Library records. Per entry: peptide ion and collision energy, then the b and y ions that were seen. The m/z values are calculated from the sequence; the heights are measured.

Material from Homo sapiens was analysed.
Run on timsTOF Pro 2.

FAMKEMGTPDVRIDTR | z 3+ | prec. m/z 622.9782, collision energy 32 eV
276.167 | 0.952 [y2]
350.153 | 0.286 [b3]
380.227 | 1.000 [y6++]
486.267 | 0.371 [y8++]
504.278 | 0.095 [y4]
565.302 | 0.486 [y10++]
607.291 | 0.409 [b5]
630.822 | 0.819 [y11++]
695.343 | 0.724 [y12++]
738.331 | 0.219 [b6]
759.391 | 0.590 [y13++]
759.447 | 0.219 [y6]
796.384 | 0.581 [b14++]
824.911 | 0.438 [y14++]
896.400 | 0.362 [b8]
971.527 | 0.238 [y8]
1108.480 | 0.562 [b10]

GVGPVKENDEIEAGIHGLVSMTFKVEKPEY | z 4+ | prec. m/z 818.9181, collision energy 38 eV
408.177 | 0.944 [y3]
410.240 | 1.000 [b5]
446.742 | 0.444 [y7++]
536.271 | 0.333 [y4]
538.335 | 0.244 [b6]
570.800 | 0.611 [y9++]
634.312 | 0.122 [b12++]
665.314 | 0.256 [y5]
667.377 | 0.244 [b7]
698.341 | 0.322 [b14++]
764.383 | 0.822 [y6]
814.424 | 0.300 [y14++]
823.413 | 0.378 [b16++]
882.953 | 0.600 [y15++]
892.477 | 0.300 [y7]
896.447 | 0.467 [b9]
939.495 | 0.233 [y16++]
958.000 | 0.511 [b19++]
968.006 | 0.278 [y17++]
1001.516 | 0.633 [b20++]
1003.524 | 0.278 [y18++]
1025.490 | 0.500 [b10]
1039.546 | 0.267 [y8]
1067.036 | 0.689 [b21++]
1068.046 | 0.344 [y19++]
1117.560 | 0.344 [b22++]
1124.588 | 0.322 [y20++]
1138.574 | 0.689 [b11]
1140.594 | 0.111 [y9]
1191.094 | 0.289 [b23++]
1246.623 | 0.111 [y22++]
1267.616 | 0.111 [b12]
1338.654 | 0.322 [b13]
1358.666 | 0.122 [y11]
1369.197 | 0.122 [b26++]
1395.675 | 0.256 [b14]
1508.759 | 0.256 [b15]
1627.840 | 0.222 [y14]

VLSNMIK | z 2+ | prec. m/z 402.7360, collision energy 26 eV
391.237 | 0.427 [y3]
505.280 | 0.547 [y4]
545.275 | 0.265 [b5]
592.312 | 1.000 [y5]
705.396 | 0.607 [y6]

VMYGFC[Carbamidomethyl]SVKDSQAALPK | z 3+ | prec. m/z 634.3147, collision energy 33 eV
244.166 | 0.871 [y2]
357.250 | 0.600 [y3]
428.287 | 0.447 [y4]
528.806 | 0.306 [y10++]
572.322 | 1.000 [y11++]
652.337 | 0.541 [y12++]
725.872 | 0.271 [y13++]
754.382 | 0.577 [y14++]
829.389 | 0.447 [b15++]
835.914 | 0.765 [y15++]
845.332 | 0.729 [b7]
901.434 | 0.271 [y16++]
957.536 | 0.118 [y9]
1056.605 | 0.141 [y10]
1303.667 | 0.376 [y12]

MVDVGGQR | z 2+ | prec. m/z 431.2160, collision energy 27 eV
346.143 | 0.406 [b3]
360.199 | 0.212 [y3]
417.220 | 0.061 [y4]
502.233 | 0.158 [b5]
516.289 | 1.000 [y5]
631.316 | 0.830 [y6]
730.384 | 0.260 [y7]

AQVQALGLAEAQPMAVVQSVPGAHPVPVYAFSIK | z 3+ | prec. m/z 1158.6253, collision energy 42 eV
347.229 | 0.128 [y3]
427.230 | 0.337 [b4]
498.267 | 0.279 [b5]
611.351 | 0.291 [b6]
741.909 | 0.884 [y14++]
781.457 | 0.535 [b8]
924.519 | 0.523 [y8]
981.536 | 0.419 [b10]
1052.573 | 0.384 [b11]
1147.622 | 0.349 [y22++]
1177.618 | 1.000 [b24++]
1180.632 | 0.256 [b12]
1211.651 | 0.407 [y23++]
1247.170 | 0.604 [y24++]
1311.691 | 0.291 [y25++]
1347.210 | 0.279 [y26++]
1403.752 | 0.442 [y27++]
1432.262 | 0.302 [y28++]
1482.810 | 0.558 [y14]
1588.352 | 0.128 [y31++]

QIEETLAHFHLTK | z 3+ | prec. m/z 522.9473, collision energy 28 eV
248.160 | 0.567 [y2]
323.190 | 0.317 [y5++]
361.245 | 0.240 [y3]
391.719 | 0.356 [y6++]
427.238 | 0.442 [y7++]
483.780 | 1.000 [y8++]
498.303 | 0.452 [y4]
500.235 | 0.433 [b4]
534.303 | 0.346 [y9++]
645.372 | 0.365 [y5]
663.346 | 0.644 [y11++]
710.865 | 0.586 [b12++]
782.431 | 0.221 [y6]
853.468 | 0.317 [y7]
966.552 | 0.231 [y8]
1067.600 | 0.414 [y9]